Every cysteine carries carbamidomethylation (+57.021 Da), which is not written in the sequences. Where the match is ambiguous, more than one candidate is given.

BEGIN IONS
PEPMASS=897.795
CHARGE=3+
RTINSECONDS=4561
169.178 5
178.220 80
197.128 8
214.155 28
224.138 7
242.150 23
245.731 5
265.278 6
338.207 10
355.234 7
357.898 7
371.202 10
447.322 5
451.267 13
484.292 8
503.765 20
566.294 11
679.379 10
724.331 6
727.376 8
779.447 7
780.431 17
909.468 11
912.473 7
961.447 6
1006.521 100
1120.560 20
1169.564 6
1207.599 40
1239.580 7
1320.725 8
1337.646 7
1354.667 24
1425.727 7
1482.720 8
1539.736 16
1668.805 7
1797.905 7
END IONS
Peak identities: a2 (214.155); b2-18 (224.138); b2 (242.150); b3-17 (338.207); b3 (355.234); AGK[GG] internal (371.202); y3 (451.267); IAGK[GG] internal (484.292); y8^2 (503.765); y4 (566.294); y5 (679.379); b7-17 (779.447); y6 (780.431); y7 (909.468); y8 (1006.521); y9 (1120.560); y10 (1207.599); y11-17 (1337.646); y11 (1354.667); y13 (1482.720); y14 (1539.736)
Plausible peptides: {"QIIAGK[GG]AVEQGGAFSNPETLDLYR": "99%"}
Calculated mass: 2690.3664 Da | Explained intensity: 68% | Cleavages seen: 13 of 23 | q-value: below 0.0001 | Protein match: Acetoacetyl-CoA synthetase (AACS, Q86V21) | Order not shown by the fragments: Q1-I2, A4-Q10, G12-A13, L22-R24

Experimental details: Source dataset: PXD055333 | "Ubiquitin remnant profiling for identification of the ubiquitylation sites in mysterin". Species sampled: Homo sapiens. Sample conditions: strain: HEK293T; material: cells; genotype: mysterin RING finger mutant (H4014N) overexpression; extract: K-ε-GG ubiquitin remnant peptide enrichment. Digest: trypsin. Instrument: Orbitrap Fusion Lumos; fragmentation: HCD.